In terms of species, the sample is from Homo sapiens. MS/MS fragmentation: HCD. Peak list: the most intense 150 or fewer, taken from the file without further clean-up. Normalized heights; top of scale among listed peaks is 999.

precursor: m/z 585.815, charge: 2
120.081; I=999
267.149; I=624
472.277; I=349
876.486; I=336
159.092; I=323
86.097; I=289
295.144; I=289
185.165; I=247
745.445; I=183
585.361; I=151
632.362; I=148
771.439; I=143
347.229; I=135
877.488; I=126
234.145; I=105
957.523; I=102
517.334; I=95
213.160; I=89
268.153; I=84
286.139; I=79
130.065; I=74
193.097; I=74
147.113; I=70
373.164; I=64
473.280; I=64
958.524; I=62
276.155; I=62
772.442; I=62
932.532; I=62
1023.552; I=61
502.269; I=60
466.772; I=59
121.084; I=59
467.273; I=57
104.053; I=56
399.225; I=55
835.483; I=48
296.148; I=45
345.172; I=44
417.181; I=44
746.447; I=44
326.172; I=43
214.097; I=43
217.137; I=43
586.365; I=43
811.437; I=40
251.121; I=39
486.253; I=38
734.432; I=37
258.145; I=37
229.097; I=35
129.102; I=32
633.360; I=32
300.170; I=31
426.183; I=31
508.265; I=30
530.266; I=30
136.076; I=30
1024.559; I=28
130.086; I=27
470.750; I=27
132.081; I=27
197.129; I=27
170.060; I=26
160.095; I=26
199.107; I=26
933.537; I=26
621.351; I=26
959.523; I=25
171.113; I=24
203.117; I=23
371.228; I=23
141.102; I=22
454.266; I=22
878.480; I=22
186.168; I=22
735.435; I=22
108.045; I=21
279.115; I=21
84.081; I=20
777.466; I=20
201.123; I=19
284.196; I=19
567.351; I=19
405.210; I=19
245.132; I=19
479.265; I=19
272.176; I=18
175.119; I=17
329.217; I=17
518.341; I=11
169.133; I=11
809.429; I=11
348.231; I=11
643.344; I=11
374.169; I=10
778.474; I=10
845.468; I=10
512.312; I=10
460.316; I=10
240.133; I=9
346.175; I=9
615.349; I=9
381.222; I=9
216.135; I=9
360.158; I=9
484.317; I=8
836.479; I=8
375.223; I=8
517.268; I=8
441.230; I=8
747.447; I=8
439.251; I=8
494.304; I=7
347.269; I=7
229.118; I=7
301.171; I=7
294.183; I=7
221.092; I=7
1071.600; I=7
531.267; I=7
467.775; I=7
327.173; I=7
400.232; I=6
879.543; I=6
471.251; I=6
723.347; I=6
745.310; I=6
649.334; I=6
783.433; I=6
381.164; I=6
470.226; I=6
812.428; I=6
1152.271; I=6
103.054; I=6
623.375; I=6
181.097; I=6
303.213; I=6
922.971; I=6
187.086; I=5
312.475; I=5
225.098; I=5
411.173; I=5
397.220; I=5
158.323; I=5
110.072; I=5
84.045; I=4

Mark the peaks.
147.113 (y1+), 234.145 (y2+), 347.229 (y3+), 460.316 (y4+), 517.334 (y5+), 632.362 (y6+), 745.445 (y7+), 876.486 (y8+), 1023.552 (y9+), 295.144 (b2+), 426.183 (b3+), 129.102 (y1-H2O+), 130.086 (y1-NH3+), 216.135 (y2-H2O+), 329.217 (y3-H2O+), 267.149 (a2+), 171.113 (GI internal), 201.123 (LS internal), 217.137 (ML-CO internal), 229.118 (LD internal), 245.132 (ML internal), 251.121 (FM-CO internal), 279.115 (FM internal), 284.196 (GIL internal), 286.139 (LDG internal), 360.158 (MLD internal), 371.228 (GILS internal), 399.225 (LDGI internal), 417.181 (MLDG internal), 84.081 (Imm-K-NH3), 86.097 (Imm-L/I), 104.053 (Imm-M), 120.081 (Imm-F), 121.084 (Imm-F isotope), 268.153 (a2+ isotope), 296.148 (b2+ isotope), 348.231 (y3+ isotope), 518.341 (y5+ isotope), 633.360 (y6+ isotope), 746.447 (y7+ isotope), 747.447 (y7+ 2nd isotope), 877.488 (y8+ isotope), 1024.559 (y9+ isotope)

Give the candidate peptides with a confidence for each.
{"FFMLDGILSK": 0.99}

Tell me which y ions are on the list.
y1, y2, y3, y4, y5, y6, y7, y8 and y9.

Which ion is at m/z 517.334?
m/z 517.334 is assigned as y5+, that is, the last 5 residues (GILSK), charge 1+.

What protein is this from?
Hepatocyte growth factor receptor (MET, P08581), residues 820 to 829.